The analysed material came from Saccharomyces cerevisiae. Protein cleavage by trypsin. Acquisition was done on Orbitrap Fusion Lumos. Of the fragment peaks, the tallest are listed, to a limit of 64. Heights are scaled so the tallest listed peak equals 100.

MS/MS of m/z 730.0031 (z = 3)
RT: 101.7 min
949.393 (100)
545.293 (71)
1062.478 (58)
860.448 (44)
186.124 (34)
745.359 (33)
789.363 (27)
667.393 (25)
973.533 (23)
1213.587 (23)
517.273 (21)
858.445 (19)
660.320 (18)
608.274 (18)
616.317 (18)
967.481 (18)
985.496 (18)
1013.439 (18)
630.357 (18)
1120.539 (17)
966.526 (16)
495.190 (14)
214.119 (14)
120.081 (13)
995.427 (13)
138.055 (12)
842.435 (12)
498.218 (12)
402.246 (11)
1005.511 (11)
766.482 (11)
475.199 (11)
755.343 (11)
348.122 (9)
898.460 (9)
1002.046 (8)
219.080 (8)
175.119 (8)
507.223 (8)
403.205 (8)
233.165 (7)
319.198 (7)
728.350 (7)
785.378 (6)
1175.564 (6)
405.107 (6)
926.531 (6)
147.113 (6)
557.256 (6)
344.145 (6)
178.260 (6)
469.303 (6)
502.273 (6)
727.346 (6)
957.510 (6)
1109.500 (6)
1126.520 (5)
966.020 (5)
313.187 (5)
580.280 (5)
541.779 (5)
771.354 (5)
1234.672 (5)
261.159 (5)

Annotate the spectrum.
147.113 is y1; 319.198 is y3; 545.293 is y5; 660.320 is y6; 789.363 is y7; 949.393 is y8; 475.199 is y8^2+; 1062.478 is y9; 1175.564 is y10; 219.080 is b2; 348.122 is b3; 495.190 is b4; 608.274 is b5; 755.343 is b6; 1013.439 is b9; 1126.520 is b10; 771.354 is y7-H2O; 995.427 is b9-H2O; 1109.500 is b10-NH3; 580.280 is a5; 727.346 is a6; 233.165 is internal FI-CO; 261.159 is internal FI; 405.107 is internal C(cam)ED; 120.081 is imm(F)

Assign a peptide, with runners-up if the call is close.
{"AM(ox)EFIFGNSLIC(cam)EDPETAK": "confident, 99%"}

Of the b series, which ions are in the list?
b2, b3, b4, b5, b6, b9 and b10.

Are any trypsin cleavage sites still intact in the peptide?
None present.

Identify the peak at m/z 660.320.
m/z 660.320 is due to y6, that is, the last 6 residues (DPETAK), charge 1+.